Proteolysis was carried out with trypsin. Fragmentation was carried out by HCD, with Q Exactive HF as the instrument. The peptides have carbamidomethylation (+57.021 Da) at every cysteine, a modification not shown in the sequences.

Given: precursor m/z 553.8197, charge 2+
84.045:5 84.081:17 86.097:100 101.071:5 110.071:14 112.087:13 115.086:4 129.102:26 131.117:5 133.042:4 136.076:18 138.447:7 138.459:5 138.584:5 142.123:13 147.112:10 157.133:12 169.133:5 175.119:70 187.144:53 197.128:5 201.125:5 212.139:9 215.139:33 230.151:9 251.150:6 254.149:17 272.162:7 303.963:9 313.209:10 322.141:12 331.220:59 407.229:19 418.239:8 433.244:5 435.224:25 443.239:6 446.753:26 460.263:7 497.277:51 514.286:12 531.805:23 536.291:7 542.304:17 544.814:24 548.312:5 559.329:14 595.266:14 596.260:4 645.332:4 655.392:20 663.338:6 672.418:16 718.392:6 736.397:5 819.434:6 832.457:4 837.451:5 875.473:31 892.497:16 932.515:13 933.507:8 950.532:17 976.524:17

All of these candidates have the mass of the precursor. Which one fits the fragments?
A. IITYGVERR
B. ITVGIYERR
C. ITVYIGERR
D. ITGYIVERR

Pick D, ITGYIVERR.

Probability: 0.99
Fragment assignments: 86.097 [immonium L/I], 175.119 [y1], 331.220 [y2], 187.144 [a2], 497.277 [y8 2+], 215.139 [b2], 875.473 [y7-NH3], 446.753 [y7 2+], 435.224 [b4], 544.814 [precursor-H2O 2+], 655.392 [y5-NH3], 407.229 [a4], 136.076 [immonium Y], 976.524 [y8-NH3], 542.304 [y4-NH3], 254.149 [b3-H2O], 672.418 [y5], 892.497 [y7], 559.329 [y4], 932.515 [b8], 112.087 [immonium R-NH3], 322.141 [internal-TGY], 313.209 [y2-H2O], 418.239 [y6 2+], 460.263 [y3], 272.162 [b3], 443.239 [y3-NH3], 548.312 [b5], 197.128 [b2-H2O], 84.045 [immonium E-H2O], 433.244 [internal-GYIV]